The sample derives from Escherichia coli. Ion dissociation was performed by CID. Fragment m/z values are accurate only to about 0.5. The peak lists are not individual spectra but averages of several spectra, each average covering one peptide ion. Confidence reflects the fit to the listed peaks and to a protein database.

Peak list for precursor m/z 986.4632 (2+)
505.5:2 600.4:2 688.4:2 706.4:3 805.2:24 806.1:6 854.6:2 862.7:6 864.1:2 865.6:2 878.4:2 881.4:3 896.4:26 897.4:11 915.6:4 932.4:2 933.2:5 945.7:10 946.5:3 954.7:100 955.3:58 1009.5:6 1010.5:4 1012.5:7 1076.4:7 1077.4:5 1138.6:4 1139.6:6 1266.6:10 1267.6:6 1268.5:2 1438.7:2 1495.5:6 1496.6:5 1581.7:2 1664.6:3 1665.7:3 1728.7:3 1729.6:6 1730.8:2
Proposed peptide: TM[Oxidation]DIGGDKELPYMNFPK (near certain, 99%)
Mods: oxidation on M2 | Molecular formula: C87H134N20O28S2 | Monoisotopic mass: 1970.9118 Da | Share of listed intensity explained: 37% | Cleavages seen: 10 of 16 | Protein match: Phosphoenolpyruvate-protein phosphotransferase (ptsI, P08839) | Residues: 333-349 | Protein's organism: Escherichia coli
Marked peaks:
ion	m/z
y7	896.4
y8	1009.5
y9	1138.6
y10	1266.6
y12	1438.7
y13	1495.5
y14 2+	805.2
y15 2+	862.7
b7	706.4
b10	1076.4
b14	1581.7
b15	1728.7
y7-H2O	878.4
b7-H2O	688.4
y7 13C	897.4
y8 13C	1010.5
b10 13C	1077.4
y10 13C	1267.6
y13 13C	1496.6